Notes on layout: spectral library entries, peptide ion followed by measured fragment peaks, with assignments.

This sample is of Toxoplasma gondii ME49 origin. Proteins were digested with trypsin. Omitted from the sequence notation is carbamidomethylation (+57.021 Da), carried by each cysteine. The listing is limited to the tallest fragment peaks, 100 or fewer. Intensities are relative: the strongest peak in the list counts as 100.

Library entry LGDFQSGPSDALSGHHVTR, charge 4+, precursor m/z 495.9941
906.493: 9 y(8)
821.456: 9
807.371: 20
793.407: 38 y(7)
792.406: 9
766.366: 10 y(15)-NH3²⁺
757.357: 7
710.850: 42 y(14)²⁺
706.356: 23
705.321: 16 b(7)
701.845: 21 y(14)-H2O²⁺
693.336: 11
688.299: 8 b(7)-NH3
687.309: 10 b(7)-H2O
684.391: 21
670.292: 8
667.336: 31 y(13)²⁺
658.829: 7 y(13)-NH3²⁺
649.354: 12 y(5)
638.823: 100 y(12)²⁺
635.257: 15
630.315: 25 y(12)-NH3²⁺
629.818: 18 y(12)-H2O²⁺
616.313: 7
613.274: 7
595.285: 16
594.673: 8
590.803: 32
590.286: 68
586.297: 8
585.330: 45
581.289: 15 y(11)-H2O²⁺
561.267: 24 b(5)
560.269: 11
559.295: 8
551.257: 7
546.781: 40 y(10)²⁺
541.229: 7
520.230: 10
512.291: 28 y(4)
510.893: 10
504.885: 7
491.498: 8 prec-H2O⁴⁺
490.255: 18
489.784: 34
489.263: 41 y(9)²⁺
487.728: 13
487.266: 34
484.217: 9
479.192: 9
478.239: 20
469.236: 7
466.694: 8
466.190: 8
460.276: 8
455.385: 7
454.260: 26
453.749: 45 y(8)²⁺
450.242: 23
448.191: 8
445.580: 12
445.257: 13
444.739: 15 y(8)-H2O²⁺
439.223: 11
434.228: 8
433.202: 22 b(4)
430.193: 11
426.555: 60
426.213: 80 y(12)³⁺
420.216: 9
411.237: 55
407.220: 22
405.219: 38
397.206: 48 y(7)²⁺
375.232: 17 y(3)
344.162: 16
325.180: 11 y(5)²⁺
320.129: 8
315.648: 25
308.182: 28
306.164: 7
300.133: 11
286.140: 28 b(3)
282.109: 9
281.139: 10
276.165: 26 y(2)
274.109: 14
272.172: 11
267.139: 10
261.151: 7
256.650: 8 y(4)²⁺
235.108: 10
201.109: 8
187.092: 7
185.114: 24
175.115: 21
173.104: 9
171.107: 21
157.119: 20
155.090: 7
Posterior probability: 99%

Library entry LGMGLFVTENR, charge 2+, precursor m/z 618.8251
1123.554: 31 y(10)
1022.543: 24
991.461: 10
935.494: 57 y(8)
932.991: 10
878.473: 18 y(7)
859.430: 13
858.944: 8
852.796: 12
847.434: 9
844.684: 25
820.401: 29
809.222: 9
805.363: 15
796.435: 20
795.442: 8
789.377: 11
779.371: 9
771.866: 9
765.382: 100 y(6)
742.700: 9
729.305: 10
727.348: 16
705.868: 12
705.337: 12
702.822: 11
689.357: 10
687.344: 11
683.738: 13
679.339: 15
653.335: 12
652.674: 12
647.811: 8
636.290: 11
633.328: 15
612.652: 10
609.837: 11
608.737: 9
603.072: 12
602.328: 11
601.315: 12 b(6)-H2O
600.764: 25
598.716: 15
582.707: 9
580.260: 11
579.503: 14
577.776: 12
575.861: 10
574.308: 9
573.275: 9
572.794: 10
570.953: 9
570.576: 11
568.705: 8
568.301: 13
567.716: 9
564.783: 8
564.225: 13
563.301: 9
560.941: 9
558.736: 12
546.802: 15
543.218: 13
539.807: 10
534.298: 9
532.449: 20
531.770: 9
530.245: 9
526.754: 9
519.257: 49 y(4)
512.769: 13
511.775: 47
511.267: 14
506.923: 9
504.642: 18
501.254: 22
472.264: 9 b(5)
470.734: 15
470.248: 8
465.809: 11
457.222: 12
454.225: 9
448.299: 10
447.256: 10
444.246: 11
437.930: 9
396.262: 9
359.175: 23 b(4)
331.191: 19
318.180: 10
246.090: 12
227.105: 16
215.135: 19
199.121: 23
187.137: 87
175.112: 21
171.106: 15
169.117: 15
159.094: 14
147.111: 17
Posterior probability: 99%

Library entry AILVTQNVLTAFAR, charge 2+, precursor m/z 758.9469
1332.766: 14 y(12)
1219.679: 54 y(11)
1153.925: 6
1120.610: 100 y(10)
1103.585: 7 y(10)-NH3
1100.951: 5
1041.507: 8
1034.504: 6
1033.000: 6
1019.564: 44 y(9)
1018.531: 10
1010.802: 6
1002.536: 14 y(9)-NH3
1000.050: 5
986.216: 5
968.508: 5
959.445: 7
946.977: 5
939.122: 6
930.887: 5
929.474: 8
920.490: 9
911.954: 7
902.467: 5
896.420: 5
892.692: 9
891.506: 44 y(8)
889.429: 5
884.443: 9
880.088: 5
863.926: 6
835.034: 5
821.404: 10
806.390: 5
790.669: 5
781.050: 6
777.461: 12 y(7)
773.394: 7
754.887: 6
750.374: 6
749.887: 8
748.368: 6
745.872: 5
736.099: 5
734.622: 5
731.874: 6
726.941: 6
726.371: 5
711.164: 9
709.326: 5
704.159: 5
702.728: 7
700.330: 6
694.428: 6
692.356: 6
680.368: 5
678.393: 61 y(6)
677.250: 8
664.420: 5
658.428: 7
652.145: 9
648.625: 7
635.649: 5
626.926: 8
611.784: 5
600.956: 6
566.295: 5
565.309: 28 y(5)
564.244: 6
560.808: 6 y(10)²⁺
556.311: 5
545.979: 6
539.279: 6
530.609: 6
528.245: 8
464.261: 11 y(4)
397.281: 17 b(4)
396.224: 7
393.226: 6 y(3)
380.107: 5
369.286: 5 a(4)
314.207: 5 int. LVT
298.212: 58 b(3)
286.176: 6 int. LTA
253.190: 6
246.156: 6 y(2)
239.114: 5
230.113: 15 int. TQ
229.119: 6
215.139: 10 int. LT
213.160: 11 int. LV
201.123: 7 int. VT
195.087: 5
185.165: 11 int. LV-CO
185.128: 65 b(2)
175.119: 10 y(1)
173.129: 5 int. VT-CO
159.092: 7
157.133: 21 a(2)
157.097: 6
Posterior probability: 99%

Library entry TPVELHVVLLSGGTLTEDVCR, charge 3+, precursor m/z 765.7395
1348.062: 14
1307.642: 14 y(12)
1302.747: 13 b(13)
1281.102: 13
1194.545: 59 y(11)
1176.533: 34 y(11)-H2O
1107.511: 32 y(10)
1101.671: 28 b(10)
1050.490: 18 y(9)
1006.650: 14
993.466: 19 y(8)
989.504: 13
988.582: 46 b(9)
979.949: 14
973.458: 15
945.978: 14
907.397: 20
898.423: 13
897.950: 13
896.895: 14
892.420: 35 y(7)
887.534: 14
883.891: 19
875.477: 49
874.449: 17
872.904: 13
861.818: 16
853.674: 17
849.324: 28
847.446: 23
840.385: 36
839.865: 15
817.838: 16
808.823: 15
807.859: 21
803.400: 17
781.222: 15
779.336: 100 y(6)
776.424: 21 b(7)
761.655: 22
759.701: 36
757.384: 13
756.898: 22
749.275: 16
748.295: 21
747.757: 27
742.574: 13
728.388: 14
727.866: 15
727.407: 23
725.437: 14
724.242: 16
702.777: 16
702.341: 34 y(13)-NH3²⁺
699.265: 13
696.875: 27
693.430: 27
689.082: 14
684.775: 15
678.286: 54 y(5)
677.348: 29
669.116: 14
667.428: 20
661.580: 14
658.707: 17
651.859: 23
642.937: 16
641.842: 13
633.383: 13
623.294: 28
614.474: 12
604.346: 15
595.222: 15
585.821: 16
560.244: 13
549.236: 23
536.236: 16
533.166: 15
494.795: 61 b(9)²⁺
464.700: 13
444.263: 16
438.245: 62
424.248: 15
419.166: 16
404.224: 22
398.204: 18
388.718: 32 b(7)²⁺
366.145: 12
348.118: 20
339.181: 19 b(6)²⁺
333.193: 19
279.097: 36
251.105: 29
244.126: 17
233.110: 16
217.115: 13
199.142: 26
186.110: 19
175.115: 16
159.093: 42
Posterior probability: 99%